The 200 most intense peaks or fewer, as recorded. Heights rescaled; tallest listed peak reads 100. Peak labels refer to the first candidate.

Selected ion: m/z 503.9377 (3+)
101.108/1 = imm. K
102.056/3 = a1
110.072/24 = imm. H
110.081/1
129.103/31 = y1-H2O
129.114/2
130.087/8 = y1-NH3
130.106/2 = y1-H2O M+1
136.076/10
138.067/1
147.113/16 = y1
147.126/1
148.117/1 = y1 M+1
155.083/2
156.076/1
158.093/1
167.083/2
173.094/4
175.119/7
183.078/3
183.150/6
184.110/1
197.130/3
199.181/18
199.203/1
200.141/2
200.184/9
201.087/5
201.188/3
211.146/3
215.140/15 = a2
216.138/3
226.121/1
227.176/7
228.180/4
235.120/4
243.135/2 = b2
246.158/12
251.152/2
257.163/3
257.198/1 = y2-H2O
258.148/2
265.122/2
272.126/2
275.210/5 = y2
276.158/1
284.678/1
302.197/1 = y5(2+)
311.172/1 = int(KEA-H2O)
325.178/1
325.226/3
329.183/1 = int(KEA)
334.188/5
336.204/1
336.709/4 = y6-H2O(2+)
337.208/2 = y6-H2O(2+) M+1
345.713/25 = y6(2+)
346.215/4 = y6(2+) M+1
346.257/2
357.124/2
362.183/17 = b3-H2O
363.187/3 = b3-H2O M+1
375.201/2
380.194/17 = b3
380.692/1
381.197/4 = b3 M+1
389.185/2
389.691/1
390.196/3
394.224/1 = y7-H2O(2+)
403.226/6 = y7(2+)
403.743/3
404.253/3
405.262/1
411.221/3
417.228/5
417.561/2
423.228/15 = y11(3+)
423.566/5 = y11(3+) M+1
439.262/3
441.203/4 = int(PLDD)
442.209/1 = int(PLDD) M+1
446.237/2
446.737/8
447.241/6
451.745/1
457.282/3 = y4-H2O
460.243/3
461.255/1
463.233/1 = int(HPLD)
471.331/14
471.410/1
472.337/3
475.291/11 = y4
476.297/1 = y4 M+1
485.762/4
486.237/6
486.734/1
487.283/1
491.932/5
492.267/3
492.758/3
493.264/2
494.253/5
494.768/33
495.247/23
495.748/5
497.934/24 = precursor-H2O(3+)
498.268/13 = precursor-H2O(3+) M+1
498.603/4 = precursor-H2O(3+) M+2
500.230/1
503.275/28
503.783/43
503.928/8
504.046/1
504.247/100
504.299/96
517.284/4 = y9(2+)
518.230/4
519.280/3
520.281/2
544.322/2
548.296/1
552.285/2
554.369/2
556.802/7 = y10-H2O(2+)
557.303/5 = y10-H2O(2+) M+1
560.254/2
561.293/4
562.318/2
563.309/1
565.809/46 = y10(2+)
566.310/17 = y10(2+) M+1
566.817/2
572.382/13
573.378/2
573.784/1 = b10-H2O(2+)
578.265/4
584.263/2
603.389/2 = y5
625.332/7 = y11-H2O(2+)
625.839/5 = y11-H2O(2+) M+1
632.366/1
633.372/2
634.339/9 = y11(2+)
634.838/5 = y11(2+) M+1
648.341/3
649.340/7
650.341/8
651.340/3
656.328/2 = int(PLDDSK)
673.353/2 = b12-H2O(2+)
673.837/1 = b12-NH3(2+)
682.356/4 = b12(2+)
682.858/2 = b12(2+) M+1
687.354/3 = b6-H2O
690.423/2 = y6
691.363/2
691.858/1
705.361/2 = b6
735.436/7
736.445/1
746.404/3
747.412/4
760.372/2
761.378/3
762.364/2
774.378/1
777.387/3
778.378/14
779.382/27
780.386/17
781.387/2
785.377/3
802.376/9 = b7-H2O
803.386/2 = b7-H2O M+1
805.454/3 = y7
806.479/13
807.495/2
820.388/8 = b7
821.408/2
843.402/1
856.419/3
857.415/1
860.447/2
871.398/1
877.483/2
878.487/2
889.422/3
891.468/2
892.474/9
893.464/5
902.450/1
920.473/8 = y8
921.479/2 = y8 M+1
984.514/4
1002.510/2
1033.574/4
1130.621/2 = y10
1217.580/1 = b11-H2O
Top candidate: EIHPLDDSKEAKK
Confidence: 0.99
Modified residues: none | Calculated monoisotopic mass: 1508.7835 Da | Precursor mass error: +5.2 ppm | Species: Methanococcus maripaludis | Precursor neutral mass: 1508.791 Da

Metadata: Species listed for the study: Nitratidesulfovibrio vulgaris str. Hildenborough and Methanococcus maripaludis S2. Experimental condition: material: whole cells; medium: CCMA medium, anaerobic, 37 °C; time: stationary phase. Proteins were cut into peptides with trypsin. Measured on Orbitrap Exploris 480 (HCD).